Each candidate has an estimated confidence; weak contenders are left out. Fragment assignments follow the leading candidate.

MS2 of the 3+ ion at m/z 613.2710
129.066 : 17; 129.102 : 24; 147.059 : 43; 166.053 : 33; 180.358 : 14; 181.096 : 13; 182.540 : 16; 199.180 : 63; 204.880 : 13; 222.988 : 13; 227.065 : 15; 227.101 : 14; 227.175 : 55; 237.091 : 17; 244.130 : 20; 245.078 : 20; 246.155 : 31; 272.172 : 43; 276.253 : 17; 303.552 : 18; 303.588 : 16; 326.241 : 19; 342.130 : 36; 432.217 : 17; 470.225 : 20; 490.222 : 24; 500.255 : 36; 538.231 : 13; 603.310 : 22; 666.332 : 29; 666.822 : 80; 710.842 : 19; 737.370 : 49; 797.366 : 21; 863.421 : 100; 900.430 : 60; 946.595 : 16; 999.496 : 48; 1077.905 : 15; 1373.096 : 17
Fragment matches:
ion	m/z
y(2)	246.155
y(4)	490.222
y(5)	603.310
y(7)	863.421
y(7)++	432.217
y(11)++	666.822
y(13)++	797.366
b(2)	245.078
b(2)-H2O	227.065
int. PED	342.130
int. PEDK	470.225
Best match: EDC[Propionamide]SPEDKPYIDEAR
Match confidence: probable
Alternatives: nothing close
Calculated mass: 1836.7836 Da
Mass error: +4.1 ppm
Intensity explained: 33%
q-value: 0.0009
Organism: Bos taurus
Order taken from the database: E1-D2, C3-S4, P5-K8, P9-Y10, D12-E13, A14-R15

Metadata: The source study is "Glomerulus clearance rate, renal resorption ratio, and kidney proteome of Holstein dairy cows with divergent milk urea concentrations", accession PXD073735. The material is from Bos taurus. Experimental condition: strain: German Holstein; material: kidney cortex and medulla; medium: total mixed ration, 15% crude protein. Proteolytic enzyme: trypsin. Analysis was carried out on Q Exactive HF.